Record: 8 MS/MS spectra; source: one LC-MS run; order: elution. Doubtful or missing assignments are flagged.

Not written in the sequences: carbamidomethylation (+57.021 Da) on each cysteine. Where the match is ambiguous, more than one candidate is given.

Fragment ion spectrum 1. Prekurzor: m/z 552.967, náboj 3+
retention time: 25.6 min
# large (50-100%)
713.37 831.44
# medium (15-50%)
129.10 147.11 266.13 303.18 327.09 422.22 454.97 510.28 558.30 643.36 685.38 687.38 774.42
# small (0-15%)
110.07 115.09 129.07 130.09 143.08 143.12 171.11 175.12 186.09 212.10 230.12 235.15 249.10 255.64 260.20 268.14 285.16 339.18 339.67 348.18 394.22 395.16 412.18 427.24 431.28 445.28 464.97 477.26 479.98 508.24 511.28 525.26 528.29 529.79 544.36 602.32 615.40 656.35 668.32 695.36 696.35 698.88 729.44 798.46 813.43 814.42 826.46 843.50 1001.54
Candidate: QRAATQGLGSNQNALK (99%)
From protein: Calpain-8 (CAPN8, A6NHC0)
Residues whose order the peaks leave open: Q1-A4, N11-Q12, N13-A14
Explained peaks: 115.09 -> internal AA-CO | 129.10 -> y1-H2O | 130.09 -> y1-NH3 | 143.08 -> internal AA | 143.12 -> internal GL-CO | 147.11 -> y1 | 171.11 -> internal GL | 186.09 -> internal QG | 212.10 -> internal TQ-H2O | 230.12 -> internal TQ | 255.64 -> b5-H2O²⁺ | 260.20 -> y2 | 268.14 -> b2-NH3 | 339.18 -> b3-NH3 | 348.18 -> b7-H2O²⁺ | 427.24 -> b4 | 445.28 -> y4 | 510.28 -> b5-H2O | 528.29 -> b5 | 656.35 -> b6 | 685.38 -> a7 | 687.38 -> y6 | 695.36 -> b7-H2O | 696.35 -> b7-NH3 | 713.37 -> b7 | 774.42 -> y7 | 798.46 -> a8 | 813.43 -> y8-H2O | 814.42 -> y8-NH3 | 826.46 -> b8 | 831.44 -> y8 | 1001.54 -> y10

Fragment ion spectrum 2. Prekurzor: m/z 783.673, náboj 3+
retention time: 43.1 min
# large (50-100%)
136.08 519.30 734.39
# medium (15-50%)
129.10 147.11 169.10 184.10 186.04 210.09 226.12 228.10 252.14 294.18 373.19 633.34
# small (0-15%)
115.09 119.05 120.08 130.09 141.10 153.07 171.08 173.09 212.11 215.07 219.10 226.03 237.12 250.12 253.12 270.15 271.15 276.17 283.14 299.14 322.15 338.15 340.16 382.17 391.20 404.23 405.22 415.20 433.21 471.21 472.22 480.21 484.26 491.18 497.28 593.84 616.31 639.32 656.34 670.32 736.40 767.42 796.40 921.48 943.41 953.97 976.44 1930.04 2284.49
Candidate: GSTAGGCQN(deam)YPATYWTNPQFK (55%) / GSTAGGCQ(deam)NYPATYWTNPQFK (25%) / GSTAGGCQNYPATYWTNPQFK at M+1 (10%)
From protein: Calpain-8 (CAPN8, A6NHC0)
Explained peaks for the first candidate: 120.08 -> imm(F) | 129.10 -> y1-H2O | 130.09 -> y1-NH3 | 136.08 -> imm(Y) | 141.10 -> internal PA-CO | 147.11 -> y1 | 169.10 -> internal PA | 173.09 -> internal TA | 212.11 -> internal NP | 226.12 -> internal PQ | 228.10 -> b3-H2O | 252.14 -> internal PAT-H2O | 270.15 -> internal PAT | 276.17 -> y2-H2O | 294.18 -> y2 | 299.14 -> b4-H2O | 340.16 -> internal NPQ | 373.19 -> internal PQF | 404.23 -> y3-H2O | 405.22 -> y3-NH3 | 433.21 -> internal YPAT | 519.30 -> y4 | 616.31 -> y5-NH3 | 633.34 -> y5 | 734.39 -> y6

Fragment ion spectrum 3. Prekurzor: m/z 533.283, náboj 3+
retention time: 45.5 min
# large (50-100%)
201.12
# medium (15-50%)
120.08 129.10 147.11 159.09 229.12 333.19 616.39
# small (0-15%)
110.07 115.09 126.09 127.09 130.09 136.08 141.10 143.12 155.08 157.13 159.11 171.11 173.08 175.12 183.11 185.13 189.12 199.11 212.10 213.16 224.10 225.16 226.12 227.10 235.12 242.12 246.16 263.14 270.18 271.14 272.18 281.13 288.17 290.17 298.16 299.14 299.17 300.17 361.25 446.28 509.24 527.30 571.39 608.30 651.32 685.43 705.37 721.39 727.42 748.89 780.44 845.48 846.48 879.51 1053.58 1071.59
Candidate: DLGPGSPQTQ(deam)GIIWK (55%) / DLGPGSPQ(deam)TQGIIWK (45%)
The site of the modification is ambiguous.
From protein: Calpain-8 (CAPN8, A6NHC0)
Explained peaks for the first candidate: 127.09 -> internal GP-CO | 129.10 -> y1-H2O | 130.09 -> y1-NH3 | 143.12 -> internal LG-CO | 147.11 -> y1 | 155.08 -> internal GP | 159.09 -> imm(W) | 171.11 -> internal LG | 201.12 -> a2 | 212.10 -> internal GPG | 224.10 -> internal PGS-H2O | 226.12 -> internal PQ | 229.12 -> b2 | 242.12 -> internal PGS | 272.18 -> internal IW-CO | 299.14 -> internal GPGS | 300.17 -> internal IW | 333.19 -> y2 | 446.28 -> y3 | 509.24 -> b6-H2O | 616.39 -> y5 | 846.48 -> y7 | 1053.58 -> y9-H2O | 1071.59 -> y9

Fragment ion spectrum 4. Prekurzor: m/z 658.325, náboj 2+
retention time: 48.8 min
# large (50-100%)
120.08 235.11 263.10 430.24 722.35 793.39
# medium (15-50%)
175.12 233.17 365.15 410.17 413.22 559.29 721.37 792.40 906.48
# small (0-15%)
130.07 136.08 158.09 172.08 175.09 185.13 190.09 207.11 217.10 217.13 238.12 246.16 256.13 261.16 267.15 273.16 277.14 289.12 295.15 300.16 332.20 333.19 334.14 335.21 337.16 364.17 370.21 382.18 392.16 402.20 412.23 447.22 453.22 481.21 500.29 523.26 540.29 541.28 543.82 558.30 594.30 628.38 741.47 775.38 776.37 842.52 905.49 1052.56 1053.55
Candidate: DFFLAYQ(deam)PSAR (99%)
From protein: Calpain-8 (CAPN8, A6NHC0)
Residues whose order the peaks leave open: D1-F2
Explained peaks: 120.08 -> imm(F) | 136.08 -> imm(Y) | 158.09 -> y1-NH3 | 175.12 -> y1 | 185.13 -> internal LA | 233.17 -> internal FL-CO | 235.11 -> a2 | 238.12 -> internal PSA-H2O | 246.16 -> y2 | 256.13 -> internal PSA | 261.16 -> internal FL | 263.10 -> b2 | 267.15 -> internal FF-CO | 295.15 -> internal FF | 332.20 -> internal FLA | 333.19 -> y3 | 382.18 -> a3 | 392.16 -> b3-H2O | 410.17 -> b3 | 412.23 -> y4-H2O | 413.22 -> y4-NH3 | 430.24 -> y4 | 523.26 -> b4 | 541.28 -> y5-H2O | 559.29 -> y5 | 594.30 -> b5 | 722.35 -> y6 | 775.38 -> y7-H2O | 776.37 -> y7-NH3 | 793.39 -> y7 | 906.48 -> y8 | 1053.55 -> y9

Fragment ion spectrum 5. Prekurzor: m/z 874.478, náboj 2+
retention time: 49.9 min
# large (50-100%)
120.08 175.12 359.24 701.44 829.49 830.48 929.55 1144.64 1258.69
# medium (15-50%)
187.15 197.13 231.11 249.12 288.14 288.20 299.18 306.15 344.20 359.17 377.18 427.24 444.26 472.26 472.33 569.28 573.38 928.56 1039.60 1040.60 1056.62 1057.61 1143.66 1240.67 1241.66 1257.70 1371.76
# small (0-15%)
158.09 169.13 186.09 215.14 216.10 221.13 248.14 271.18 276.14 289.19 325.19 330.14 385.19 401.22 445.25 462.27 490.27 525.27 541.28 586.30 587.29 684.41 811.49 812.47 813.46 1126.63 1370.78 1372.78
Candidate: AGFTLN(deam)SQVQQTIALR (50%) / AGFTLNSQ(deam)VQQTIALR (25%) / AGFTLNSQVQQTIALR at M+1 (20%)
From protein: Calpain-8 (CAPN8, A6NHC0)
Explained peaks for the first candidate: 120.08 -> imm(F) | 158.09 -> y1-NH3 | 175.12 -> y1 | 187.15 -> internal TL-CO | 197.13 -> internal TL-H2O | 215.14 -> internal TL | 216.10 -> internal SQ | 221.13 -> internal FT-CO | 231.11 -> internal FT-H2O | 248.14 -> a3 | 249.12 -> internal FT | 271.18 -> y2-NH3 | 276.14 -> b3 | 288.14 -> internal GFT-H2O | 288.20 -> y2 | 306.15 -> internal GFT | 359.17 -> b4-H2O | 359.24 -> y3 | 377.18 -> b4 | 462.27 -> a5 | 472.26 -> b5-H2O | 472.33 -> y4 | 490.27 -> b5 | 573.38 -> y5 | 587.29 -> b6-H2O | 684.41 -> y6-NH3 | 701.44 -> y6 | 811.49 -> y7-H2O | 812.47 -> y7-NH3 | 829.49 -> y7 | 928.56 -> y8 | 1039.60 -> y9-NH3 | 1040.60 -> y9-NH3 isotope | 1056.62 -> y9 | 1126.63 -> y10-NH3 | 1143.66 -> y10 | 1240.67 -> y11-H2O | 1241.66 -> y11-NH3 | 1258.69 -> y11 | 1371.76 -> y12

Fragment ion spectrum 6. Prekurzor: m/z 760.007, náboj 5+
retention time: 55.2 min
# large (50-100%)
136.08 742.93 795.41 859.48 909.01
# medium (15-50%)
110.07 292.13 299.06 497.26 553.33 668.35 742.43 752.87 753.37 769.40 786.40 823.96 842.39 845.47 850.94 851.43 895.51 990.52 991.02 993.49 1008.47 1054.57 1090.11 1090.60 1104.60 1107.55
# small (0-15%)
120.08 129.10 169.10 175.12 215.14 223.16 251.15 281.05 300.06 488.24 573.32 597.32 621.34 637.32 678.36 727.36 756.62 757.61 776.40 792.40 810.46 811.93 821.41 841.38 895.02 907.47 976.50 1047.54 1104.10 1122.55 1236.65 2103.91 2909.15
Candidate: WRKRIGQGMLSIGYAVYQVPKELESHTDAHLGR (90%)
From protein: Calpain-8 (CAPN8, A6NHC0)
Residues whose order the peaks leave open: W1-G13, Y17-Q18, P20-L23, S25-H26, A29-G32
Explained peaks: 110.07 -> imm(H) | 136.08 -> imm(Y) | 175.12 -> y1 | 223.16 -> internal HL-CO | 251.15 -> internal HL | 292.13 -> internal YQ | 488.24 -> y9-H2O²⁺ | 497.26 -> y9²⁺ | 553.33 -> y5 | 573.32 -> b15³⁺ | 668.35 -> y6 | 742.43 -> b13²⁺ | 742.93 -> b13²⁺ isotope | 756.62 -> precursor-NH3⁵⁺ | 769.40 -> y7 | 786.40 -> y14-H2O²⁺ | 795.41 -> y14²⁺ | 823.96 -> b14²⁺ | 850.94 -> b15-NH3²⁺ | 859.48 -> b15²⁺ | 909.01 -> b16²⁺ | 990.52 -> y17²⁺ | 991.02 -> y17²⁺ isotope | 993.49 -> y9 | 1054.57 -> b18²⁺ | 1104.10 -> b19²⁺ | 1104.60 -> b19²⁺ isotope | 1122.55 -> y10

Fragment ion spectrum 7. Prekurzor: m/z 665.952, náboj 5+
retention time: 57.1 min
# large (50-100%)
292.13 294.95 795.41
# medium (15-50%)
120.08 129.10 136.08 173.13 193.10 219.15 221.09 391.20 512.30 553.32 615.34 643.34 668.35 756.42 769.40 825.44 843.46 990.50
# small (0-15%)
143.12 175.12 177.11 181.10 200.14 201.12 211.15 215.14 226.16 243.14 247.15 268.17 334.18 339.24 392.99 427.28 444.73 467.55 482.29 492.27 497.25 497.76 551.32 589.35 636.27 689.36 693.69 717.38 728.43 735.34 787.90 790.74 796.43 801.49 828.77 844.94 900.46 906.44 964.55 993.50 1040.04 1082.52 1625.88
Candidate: RIGQGMLSIGYAVYQVPKELESHTDAHLGR (99%)
From protein: Calpain-8 (CAPN8, A6NHC0)
Residues whose order the peaks leave open: R1-G5, G10-Y11, Y14-Q15, P17-E21, S22-H23, H27-G29
Explained peaks: 136.08 -> imm(Y) | 173.13 -> internal LS-CO | 175.12 -> y1 | 193.10 -> internal GY-CO | 201.12 -> internal LS | 215.14 -> internal EL-CO | 221.09 -> internal GY | 226.16 -> internal PK | 243.14 -> internal EL | 292.13 -> internal YQ | 334.18 -> internal IGY | 391.20 -> internal VYQ | 444.73 -> y8-H2O²⁺ | 482.29 -> y4 | 497.25 -> y9²⁺ | 512.30 -> b5 | 553.32 -> y5 | 615.34 -> b12-H2O²⁺ | 643.34 -> b6 | 668.35 -> y6 | 693.69 -> y18³⁺ | 717.38 -> y19³⁺ | 728.43 -> a7 | 756.42 -> b7 | 769.40 -> y7 | 790.74 -> y21³⁺ | 795.41 -> y14²⁺ | 825.44 -> b8-H2O | 843.46 -> b8 | 844.94 -> y15²⁺ | 900.46 -> y16-NH3²⁺ | 990.50 -> y17²⁺ | 993.50 -> y9 | 1040.04 -> y18²⁺

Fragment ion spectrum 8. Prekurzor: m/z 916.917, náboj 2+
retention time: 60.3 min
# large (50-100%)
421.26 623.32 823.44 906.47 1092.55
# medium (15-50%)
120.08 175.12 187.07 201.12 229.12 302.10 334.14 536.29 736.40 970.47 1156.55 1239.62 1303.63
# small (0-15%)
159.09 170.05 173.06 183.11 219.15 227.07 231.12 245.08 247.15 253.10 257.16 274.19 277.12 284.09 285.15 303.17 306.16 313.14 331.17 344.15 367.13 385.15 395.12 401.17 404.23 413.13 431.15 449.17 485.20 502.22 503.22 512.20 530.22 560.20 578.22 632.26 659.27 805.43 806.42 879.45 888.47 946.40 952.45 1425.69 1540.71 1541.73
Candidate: VEDGEFWM(ox)SLSDFVR (99%)
From protein: Calpain-8 (CAPN8, A6NHC0)
Residues whose order the peaks leave open: V1-E2
Explained peaks: 120.08 -> imm(F) | 159.09 -> imm(W) | 173.06 -> internal DG | 175.12 -> y1 | 187.07 -> internal GE | 201.12 -> a2 | 219.15 -> internal FV-CO | 227.07 -> internal ED-H2O | 229.12 -> b2 | 245.08 -> internal ED | 247.15 -> internal FV | 257.16 -> y2-NH3 | 274.19 -> y2 | 277.12 -> internal EF | 284.09 -> internal EDG-H2O | 302.10 -> internal EDG | 334.14 -> internal GEF | 344.15 -> b3 | 401.17 -> b4 | 404.23 -> y3-NH3 | 421.26 -> y3 | 449.17 -> internal DGEF | 502.22 -> a5 | 512.20 -> b5-H2O | 530.22 -> b5 | 536.29 -> y4 | 623.32 -> y5 | 659.27 -> b6-H2O | 736.40 -> y6 | 805.43 -> y7-H2O | 823.44 -> y7 | 906.47 -> y8-CH4SO | 946.40 -> b8-CH4SO | 952.45 -> y8-H2O | 970.47 -> y8 | 1092.55 -> y9-CH4SO | 1156.55 -> y9 | 1239.62 -> y10-CH4SO | 1303.63 -> y10 | 1425.69 -> y12-CH4SO

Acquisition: Origin (species): Homo sapiens. For digestion, trypsin was used. Dissociation method: HCD.